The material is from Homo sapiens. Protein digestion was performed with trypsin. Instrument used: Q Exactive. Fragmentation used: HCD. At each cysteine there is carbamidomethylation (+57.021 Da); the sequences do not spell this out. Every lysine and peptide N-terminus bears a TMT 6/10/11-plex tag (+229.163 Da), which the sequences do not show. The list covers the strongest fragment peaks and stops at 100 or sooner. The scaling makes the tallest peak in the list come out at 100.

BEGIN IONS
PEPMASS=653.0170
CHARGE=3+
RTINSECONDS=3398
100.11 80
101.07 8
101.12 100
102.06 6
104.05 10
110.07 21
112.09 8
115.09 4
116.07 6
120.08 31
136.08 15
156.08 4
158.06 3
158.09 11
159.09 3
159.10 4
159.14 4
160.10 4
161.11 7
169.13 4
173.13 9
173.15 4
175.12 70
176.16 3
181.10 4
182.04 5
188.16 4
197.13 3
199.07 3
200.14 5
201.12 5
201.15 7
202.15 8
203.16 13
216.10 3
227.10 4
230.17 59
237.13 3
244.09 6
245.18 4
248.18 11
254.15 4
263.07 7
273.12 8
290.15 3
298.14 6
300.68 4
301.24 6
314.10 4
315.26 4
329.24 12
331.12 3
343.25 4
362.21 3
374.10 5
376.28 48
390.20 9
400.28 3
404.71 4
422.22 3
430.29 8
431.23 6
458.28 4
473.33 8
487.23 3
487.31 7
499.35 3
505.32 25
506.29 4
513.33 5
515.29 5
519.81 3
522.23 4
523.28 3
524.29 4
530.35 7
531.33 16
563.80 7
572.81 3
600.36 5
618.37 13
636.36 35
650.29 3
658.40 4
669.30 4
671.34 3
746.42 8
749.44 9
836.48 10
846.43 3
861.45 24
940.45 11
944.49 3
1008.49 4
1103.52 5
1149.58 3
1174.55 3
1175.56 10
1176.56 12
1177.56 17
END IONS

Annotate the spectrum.
y1 = 376.28, y2 = 505.32, y3 = 636.36, y4 = 749.44, y5 = 836.48, b1 = 329.24, b2 = 430.29, b3 = 531.33, b4 = 618.37, b5 = 746.42, b6 = 861.45, b7 = 1008.49, y2-H2O = 487.31, b3-H2O = 513.33, b4-H2O = 600.36, b7-CH4SO = 944.49, a1 = 301.24, int(SQD) = 331.12, immonium Q = 101.07, immonium E = 102.06, immonium M = 104.05, cleaved tag = 230.17

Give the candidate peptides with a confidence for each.
* VTTSQDM[Oxidation]LSIMEK	firm, 99%